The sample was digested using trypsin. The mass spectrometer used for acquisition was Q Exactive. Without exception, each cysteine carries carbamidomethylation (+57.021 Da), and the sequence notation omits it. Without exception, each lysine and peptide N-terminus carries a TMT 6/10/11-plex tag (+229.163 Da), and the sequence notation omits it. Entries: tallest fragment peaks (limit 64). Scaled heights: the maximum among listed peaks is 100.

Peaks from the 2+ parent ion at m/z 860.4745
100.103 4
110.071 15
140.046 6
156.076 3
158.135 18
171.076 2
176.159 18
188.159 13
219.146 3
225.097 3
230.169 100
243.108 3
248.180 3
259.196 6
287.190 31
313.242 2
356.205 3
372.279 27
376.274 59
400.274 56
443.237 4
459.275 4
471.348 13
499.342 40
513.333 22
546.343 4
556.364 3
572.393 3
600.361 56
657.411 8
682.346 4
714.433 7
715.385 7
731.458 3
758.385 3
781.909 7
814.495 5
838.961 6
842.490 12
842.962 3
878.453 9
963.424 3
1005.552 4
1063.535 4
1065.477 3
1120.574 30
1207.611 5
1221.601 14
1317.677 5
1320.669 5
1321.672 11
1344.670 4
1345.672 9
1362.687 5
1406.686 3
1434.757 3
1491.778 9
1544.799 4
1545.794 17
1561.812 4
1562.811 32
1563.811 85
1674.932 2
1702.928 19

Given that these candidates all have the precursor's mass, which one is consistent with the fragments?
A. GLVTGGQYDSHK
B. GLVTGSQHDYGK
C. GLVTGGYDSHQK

The peptide is GLVTGGQYDSHK (A). b and y ions matched to peaks: 18 for A, 10 for B and 11 for C.

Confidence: 99%
Identified fragments:
376.274 y1 +K
513.333 y2 +H
600.361 y3 +S
715.385 y4 +D
878.453 y5 +Y
1063.535 y7 +GQ
1221.601 y9 +TG
1320.669 y10 +V
287.190 b1 +G
400.274 b2 +L
499.342 b3 +V
657.411 b5 +TG
714.433 b6 +G
842.490 b7 +Q
1005.552 b8 +Y
1120.574 b9 +D
1207.611 b10 +S
1344.670 b11 +H
259.196 a1
372.279 a2
471.348 a3
814.495 a7
225.097 SH internal
243.108 GGQ internal
110.071 H immonium
230.169 intact tag